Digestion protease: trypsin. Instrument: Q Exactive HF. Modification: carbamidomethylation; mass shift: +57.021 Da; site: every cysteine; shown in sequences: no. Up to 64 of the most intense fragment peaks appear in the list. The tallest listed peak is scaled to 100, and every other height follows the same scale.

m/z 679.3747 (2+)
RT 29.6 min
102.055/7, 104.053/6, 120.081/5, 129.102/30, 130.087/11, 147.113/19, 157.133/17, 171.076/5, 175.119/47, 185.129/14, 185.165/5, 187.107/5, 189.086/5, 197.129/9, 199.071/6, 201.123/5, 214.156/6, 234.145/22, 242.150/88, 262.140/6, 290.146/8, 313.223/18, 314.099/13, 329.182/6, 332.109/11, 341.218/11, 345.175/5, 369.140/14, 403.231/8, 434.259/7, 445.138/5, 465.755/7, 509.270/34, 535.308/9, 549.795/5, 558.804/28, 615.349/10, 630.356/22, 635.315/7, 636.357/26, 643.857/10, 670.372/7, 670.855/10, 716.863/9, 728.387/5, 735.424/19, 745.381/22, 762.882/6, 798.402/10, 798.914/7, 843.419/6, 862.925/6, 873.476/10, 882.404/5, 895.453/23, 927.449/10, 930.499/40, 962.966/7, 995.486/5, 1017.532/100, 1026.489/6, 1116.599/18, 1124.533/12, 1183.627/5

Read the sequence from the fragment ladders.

Neutral precursor mass: 1356.735 Da, from m/z 679.3747 at charge 2+.

Stepping through the y ions from the C-terminus, beginning from water plus a proton (19.018):
y1 175.119: +156.101 = R
y2 290.146: +115.027 = D
y3 403.231: +113.085 = L/I
y5 630.356: +227.125 = a gap consistent with A + R, or L/I + N, or Q + V
y6 745.381: +115.025 = D
y7 873.476: +128.095 = K
y8 930.499: +57.023 = G
y9 1017.532: +87.033 = S
y10 1116.599: +99.067 = V
Gap from the last y ion to MH+: 241.14 = a gap consistent with L/I + Q

b ladder, starting at 1.007 for a proton, read from the N-terminus:
b? 242.150: +241.143 = a gap consistent with L/I + Q
b? 341.218: +99.068 = V
b? 728.387: +387.169 = residues not identified by this step
b? 1183.627: +455.240 = residues not identified by this step
From the final b ion to the full peptide (MH+, water subtracted): 156.10 = R

Putting the steps together: <241.143>VSGKD<227.125>LDR. This is not a full sequence. I and L are not distinguished.

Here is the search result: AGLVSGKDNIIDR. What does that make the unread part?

The gap of 241.143 is AGL, calculated 241.143.
The gap of 227.125 is NI, calculated 227.127.
Peptide mass: 1356.736 Da (calculated).

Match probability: 99%
Annotated peaks: 175.119 -> y1+ | 187.107 -> int VS | 214.156 -> a3+ | 242.150 -> b3+ | 290.146 -> y2+ | 313.223 -> a4+ | 341.218 -> b4+ | 403.231 -> y3+ | 465.755 -> y8++ | 509.270 -> y9++ | 549.795 -> y10-H2O++ | 558.804 -> y10++ | 615.349 -> y11++ | 630.356 -> y5+ | 643.857 -> y12++ | 670.372 -> precursor-H2O++ | 670.855 -> precursor-NH3++ | 728.387 -> b8+ | 745.381 -> y6+ | 873.476 -> y7+ | 930.499 -> y8+ | 1017.532 -> y9+ | 1116.599 -> y10+ | 1183.627 -> b12+